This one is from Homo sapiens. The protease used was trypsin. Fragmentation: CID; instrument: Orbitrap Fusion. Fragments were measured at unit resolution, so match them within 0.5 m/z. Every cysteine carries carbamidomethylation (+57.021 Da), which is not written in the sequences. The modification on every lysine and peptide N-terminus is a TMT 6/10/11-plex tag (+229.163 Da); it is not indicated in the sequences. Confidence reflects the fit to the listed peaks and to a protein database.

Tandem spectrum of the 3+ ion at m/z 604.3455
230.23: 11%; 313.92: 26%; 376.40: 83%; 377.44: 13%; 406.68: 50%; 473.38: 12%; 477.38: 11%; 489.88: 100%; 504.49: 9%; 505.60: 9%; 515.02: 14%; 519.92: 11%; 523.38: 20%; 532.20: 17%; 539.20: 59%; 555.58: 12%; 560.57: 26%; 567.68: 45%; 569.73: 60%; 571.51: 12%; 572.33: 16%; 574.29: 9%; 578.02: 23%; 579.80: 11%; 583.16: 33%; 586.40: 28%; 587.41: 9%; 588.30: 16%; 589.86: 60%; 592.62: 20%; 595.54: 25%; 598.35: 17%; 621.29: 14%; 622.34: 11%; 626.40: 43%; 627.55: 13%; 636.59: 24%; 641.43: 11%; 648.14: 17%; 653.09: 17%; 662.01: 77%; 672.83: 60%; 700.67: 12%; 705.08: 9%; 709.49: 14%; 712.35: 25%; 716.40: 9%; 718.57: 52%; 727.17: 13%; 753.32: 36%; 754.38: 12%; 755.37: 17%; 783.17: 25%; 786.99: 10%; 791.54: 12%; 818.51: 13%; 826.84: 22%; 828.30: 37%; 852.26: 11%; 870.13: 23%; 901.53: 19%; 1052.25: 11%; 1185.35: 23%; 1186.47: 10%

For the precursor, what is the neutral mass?
By the relation M = (m/z − 1.00728) × 3, M is 1810.015 Da.

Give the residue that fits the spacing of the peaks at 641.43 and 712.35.
Peak-to-peak difference 70.92; matches alanine (A), residue mass 71.04.

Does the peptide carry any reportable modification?
None.

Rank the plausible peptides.
GPLSGAASWEHIK
Match confidence: 99%
Other candidates: none close

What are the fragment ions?
mz,ion
376.40,y1
662.01,b11++
718.57,b12++
626.40,y3
712.35,b6
783.17,b7
1185.35,b10
755.37,y4
598.35,precursor-H2O+++
515.02,y6++
627.55,y3 M+1
377.44,y1 M+1
641.43,b5
1186.47,b10 M+1

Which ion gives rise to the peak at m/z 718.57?
m/z 718.57 is identified as b12++, representing the first 12 residues (GPLSGAASWEHI), charge 2+.

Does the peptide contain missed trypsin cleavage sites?
No site was missed.

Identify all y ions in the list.
y1, y3, y4 and y6.

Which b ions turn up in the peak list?
b5, b6, b7, b10, b11 and b12.